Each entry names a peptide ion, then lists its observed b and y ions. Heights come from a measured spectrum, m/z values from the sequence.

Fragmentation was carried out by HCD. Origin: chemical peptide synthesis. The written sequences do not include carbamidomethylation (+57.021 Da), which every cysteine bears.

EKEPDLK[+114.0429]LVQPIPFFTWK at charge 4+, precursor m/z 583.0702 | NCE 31
147.113=10 y1
258.145=20 b2
333.192=40 y2
387.187=80 b3
413.218=130 y6++
432.238=20 b10+++
434.240=60 y3
464.589=20 b11+++
477.748=10 b7++
534.290=30 b8++
581.308=60 y4
582.316=40 y9++
583.824=90 b9++
599.267=20 b5
647.854=240 b10++
648.365=150 y15+++
696.380=50 b11++
712.351=50 b6
728.377=50 y5
752.922=20 b12++
825.429=999 y6
938.513=10 y7
954.489=20 b7
1035.566=30 y8
1036.564=10 y16++
1067.573=20 b8
1166.642=10 b9

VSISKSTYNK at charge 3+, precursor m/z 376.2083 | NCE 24
147.113=60 y1
187.108=80 b2
261.156=50 y2
370.701=40 y6++
414.217=240 y7++
424.219=40 y3
470.759=250 y8++
514.275=999 y9++
525.267=40 y4
612.299=190 y5
740.394=80 y6
827.426=260 y7

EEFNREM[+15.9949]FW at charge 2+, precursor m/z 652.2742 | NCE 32
205.097=999 y1
259.092=410 b2
352.166=699 y2
403.177=40 b6++
406.161=30 b3
476.695=20 b7++
499.201=40 y3
676.305=170 b5
784.345=160 y5
805.348=310 b6
898.388=340 y6
952.383=579 b7
1045.456=529 y7
1099.451=270 b8
1174.499=30 y8

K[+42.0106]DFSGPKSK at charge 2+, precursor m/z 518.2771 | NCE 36
147.113=160 y1
234.145=410 y2
286.140=889 b2
362.240=80 y3
433.208=300 b3
459.293=350 y4
516.314=539 y5
520.240=20 b4
577.262=40 b5
603.346=719 y6
750.414=999 y7
802.409=30 b7
865.441=869 y8
889.441=50 b8

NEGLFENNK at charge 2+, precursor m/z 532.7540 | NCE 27
147.113=30 y1
244.093=569 b2
261.156=60 y2
301.114=330 b3
326.158=20 y5++
375.199=140 y3
382.701=20 y6++
414.198=80 b4
475.733=10 y8++
504.241=230 y4
561.267=20 b5
651.310=659 y5
764.394=150 y6
821.415=999 y7
950.458=40 y8

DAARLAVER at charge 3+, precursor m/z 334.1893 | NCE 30
175.119=370 y1
187.071=80 b2
202.119=10 y3++
207.608=20 b4++
304.162=250 y2
372.230=110 y6++
403.230=320 y3
407.748=999 y7++
414.210=80 b4
443.267=290 y8++
474.267=200 y4
527.294=30 b5
587.351=140 y5
598.331=30 b6

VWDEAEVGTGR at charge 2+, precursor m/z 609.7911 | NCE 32
175.119=150 y1
232.140=60 y2
286.155=140 b2
333.188=50 y3
390.210=240 y4
401.182=80 b3
489.278=260 y5
618.321=210 y6
689.358=360 y7
818.400=310 y8
933.427=999 y9
1119.506=70 y10

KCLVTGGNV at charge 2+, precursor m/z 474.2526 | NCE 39
118.086=999 y1
232.129=225 y2
251.146=100 b4++
289.133=325 b2
301.670=50 b5++
330.181=50 b6++
346.172=50 y4
402.217=550 b3
447.220=50 y5
501.285=725 b4
602.333=250 b5
659.354=175 b6
716.376=325 b7
830.419=175 b8